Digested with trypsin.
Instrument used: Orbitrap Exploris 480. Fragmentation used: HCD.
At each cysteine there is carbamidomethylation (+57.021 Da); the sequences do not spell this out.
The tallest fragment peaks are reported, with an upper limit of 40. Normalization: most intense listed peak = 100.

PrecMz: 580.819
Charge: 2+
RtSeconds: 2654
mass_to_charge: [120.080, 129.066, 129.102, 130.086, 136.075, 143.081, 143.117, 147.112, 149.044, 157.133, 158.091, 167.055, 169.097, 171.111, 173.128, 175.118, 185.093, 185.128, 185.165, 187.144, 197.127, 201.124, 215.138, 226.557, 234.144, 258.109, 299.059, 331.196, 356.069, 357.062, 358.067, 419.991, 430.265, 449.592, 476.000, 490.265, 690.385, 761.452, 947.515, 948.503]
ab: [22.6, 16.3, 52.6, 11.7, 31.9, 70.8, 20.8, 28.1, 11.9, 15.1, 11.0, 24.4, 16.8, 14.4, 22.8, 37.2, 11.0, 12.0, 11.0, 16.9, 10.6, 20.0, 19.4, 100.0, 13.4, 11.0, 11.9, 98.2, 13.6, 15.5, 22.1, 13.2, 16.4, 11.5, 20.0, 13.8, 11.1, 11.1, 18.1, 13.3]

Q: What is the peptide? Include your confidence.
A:
1) AAAGEAFIVPSK - confident

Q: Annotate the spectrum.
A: 120.080 is Imm-F, 129.102 is y1-H2O, 130.086 is y1-NH3, 143.081 is b2, 147.112 is y1, 234.144 is y2, 258.109 is int. AGE, 331.196 is y3, 430.265 is y4, 761.452 is y7, 947.515 is y9

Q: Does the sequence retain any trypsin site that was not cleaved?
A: Count: 0.